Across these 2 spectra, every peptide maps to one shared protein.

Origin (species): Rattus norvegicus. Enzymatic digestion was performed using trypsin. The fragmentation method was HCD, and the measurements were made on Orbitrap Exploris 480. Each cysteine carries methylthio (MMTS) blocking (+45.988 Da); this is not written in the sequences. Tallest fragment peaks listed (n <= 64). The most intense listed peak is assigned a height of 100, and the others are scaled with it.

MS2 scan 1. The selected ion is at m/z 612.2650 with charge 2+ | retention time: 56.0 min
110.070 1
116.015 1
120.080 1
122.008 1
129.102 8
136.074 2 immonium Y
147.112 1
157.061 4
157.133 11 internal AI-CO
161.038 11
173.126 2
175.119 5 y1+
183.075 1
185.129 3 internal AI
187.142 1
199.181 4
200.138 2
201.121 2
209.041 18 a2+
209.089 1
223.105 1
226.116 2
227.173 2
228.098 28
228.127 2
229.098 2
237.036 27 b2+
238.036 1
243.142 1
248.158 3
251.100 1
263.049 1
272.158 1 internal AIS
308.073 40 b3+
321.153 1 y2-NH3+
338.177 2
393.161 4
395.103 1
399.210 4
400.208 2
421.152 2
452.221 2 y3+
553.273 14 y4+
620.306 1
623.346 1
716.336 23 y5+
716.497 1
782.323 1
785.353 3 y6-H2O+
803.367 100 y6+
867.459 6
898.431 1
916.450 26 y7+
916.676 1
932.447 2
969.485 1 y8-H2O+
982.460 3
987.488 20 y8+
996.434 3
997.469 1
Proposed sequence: SCAISYTNYR
Assignment confidence: near certain

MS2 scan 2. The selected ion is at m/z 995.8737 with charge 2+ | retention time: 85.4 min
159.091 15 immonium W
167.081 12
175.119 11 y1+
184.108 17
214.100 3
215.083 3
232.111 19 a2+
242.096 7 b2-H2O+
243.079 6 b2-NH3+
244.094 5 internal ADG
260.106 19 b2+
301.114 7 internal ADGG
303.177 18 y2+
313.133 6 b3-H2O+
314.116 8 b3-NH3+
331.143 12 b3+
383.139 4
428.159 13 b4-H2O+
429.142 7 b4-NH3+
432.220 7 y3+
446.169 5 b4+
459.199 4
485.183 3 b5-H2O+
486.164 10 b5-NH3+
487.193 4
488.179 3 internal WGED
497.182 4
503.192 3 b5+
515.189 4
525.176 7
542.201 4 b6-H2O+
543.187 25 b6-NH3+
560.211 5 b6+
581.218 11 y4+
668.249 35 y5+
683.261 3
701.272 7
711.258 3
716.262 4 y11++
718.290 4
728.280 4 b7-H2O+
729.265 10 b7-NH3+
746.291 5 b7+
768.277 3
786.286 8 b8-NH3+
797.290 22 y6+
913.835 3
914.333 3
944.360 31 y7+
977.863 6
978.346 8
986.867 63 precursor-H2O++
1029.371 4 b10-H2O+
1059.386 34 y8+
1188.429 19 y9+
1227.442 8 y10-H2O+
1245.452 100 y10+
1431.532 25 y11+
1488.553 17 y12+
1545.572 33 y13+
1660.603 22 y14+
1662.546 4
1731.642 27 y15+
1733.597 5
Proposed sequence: QMADGGWGEDFESCEQR
Assignment confidence: near certain

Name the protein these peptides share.
Lanosterol synthase (Lss, P48450).

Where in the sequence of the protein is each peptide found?
QMADGGWGEDFESCEQR (624-640), SCAISYTNYR (700-709).

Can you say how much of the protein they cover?
They cover 4% of the protein, 27 of its 733 residues.